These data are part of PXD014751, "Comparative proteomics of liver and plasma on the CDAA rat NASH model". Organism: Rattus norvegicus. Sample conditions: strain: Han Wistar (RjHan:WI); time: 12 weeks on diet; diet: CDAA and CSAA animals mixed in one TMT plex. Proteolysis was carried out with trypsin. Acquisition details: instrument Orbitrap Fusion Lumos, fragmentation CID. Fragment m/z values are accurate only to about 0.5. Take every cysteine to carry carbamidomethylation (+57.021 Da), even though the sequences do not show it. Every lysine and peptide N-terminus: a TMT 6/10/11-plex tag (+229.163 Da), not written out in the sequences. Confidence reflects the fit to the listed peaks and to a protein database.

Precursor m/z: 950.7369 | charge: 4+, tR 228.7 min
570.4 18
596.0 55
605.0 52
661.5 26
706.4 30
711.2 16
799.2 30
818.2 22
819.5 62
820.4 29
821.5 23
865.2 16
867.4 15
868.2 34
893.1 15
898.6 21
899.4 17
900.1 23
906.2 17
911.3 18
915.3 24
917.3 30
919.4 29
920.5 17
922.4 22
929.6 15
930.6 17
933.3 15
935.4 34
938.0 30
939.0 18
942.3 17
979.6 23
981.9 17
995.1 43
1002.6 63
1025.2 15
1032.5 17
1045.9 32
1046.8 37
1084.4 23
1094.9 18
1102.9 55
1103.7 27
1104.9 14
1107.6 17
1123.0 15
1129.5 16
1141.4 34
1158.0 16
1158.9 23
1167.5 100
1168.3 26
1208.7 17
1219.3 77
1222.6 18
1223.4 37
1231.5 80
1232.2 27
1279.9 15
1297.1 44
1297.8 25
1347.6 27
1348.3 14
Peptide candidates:
1) AYEIICQTMQENSGLVVTLPHEVADEQVLRQ (confidence 60%)
Ions assigned: 867.4 (y15^2+); 917.3 (y16^2+); 1045.9 (y19^2+); 1102.9 (y20^2+); 1231.5 (y22^2+); 1297.1 (y23^2+); 1347.6 (y24^2+); 706.4 (b4); 819.5 (b5); 979.6 (b6); 1107.6 (b7); 1208.7 (b8); 1025.2 (b16-H2O^2+); 1167.5 (y21^2+ or y30^3+); 820.4 (b5 isotope)